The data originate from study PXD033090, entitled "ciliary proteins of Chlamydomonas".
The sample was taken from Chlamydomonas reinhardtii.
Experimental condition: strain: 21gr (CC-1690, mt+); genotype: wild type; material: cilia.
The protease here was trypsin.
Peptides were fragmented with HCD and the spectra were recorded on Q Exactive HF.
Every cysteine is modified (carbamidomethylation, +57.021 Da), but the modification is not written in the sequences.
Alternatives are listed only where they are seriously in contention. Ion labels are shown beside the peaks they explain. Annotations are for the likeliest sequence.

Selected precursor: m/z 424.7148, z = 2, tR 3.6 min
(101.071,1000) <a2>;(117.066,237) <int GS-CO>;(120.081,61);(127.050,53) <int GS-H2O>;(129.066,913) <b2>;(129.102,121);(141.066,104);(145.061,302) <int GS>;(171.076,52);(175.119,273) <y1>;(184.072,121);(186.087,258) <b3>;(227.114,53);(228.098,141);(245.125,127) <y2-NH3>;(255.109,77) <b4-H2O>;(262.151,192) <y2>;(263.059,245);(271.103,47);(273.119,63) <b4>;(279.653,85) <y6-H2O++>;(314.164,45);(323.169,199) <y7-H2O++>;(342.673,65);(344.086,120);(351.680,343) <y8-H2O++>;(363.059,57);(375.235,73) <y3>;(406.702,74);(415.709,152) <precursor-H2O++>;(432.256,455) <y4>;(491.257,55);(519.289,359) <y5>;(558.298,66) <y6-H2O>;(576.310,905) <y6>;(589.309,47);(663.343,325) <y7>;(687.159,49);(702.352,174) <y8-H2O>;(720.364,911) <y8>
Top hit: GAGSGSGLSR, probability 0.99
Calculated monoisotopic mass: 847.4148 Da; Precursor error: +0.3 ppm; Share of listed intensity explained: 84%; Bonds covered: 8 of 9; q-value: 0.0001; Neutral mass: 847.415 Da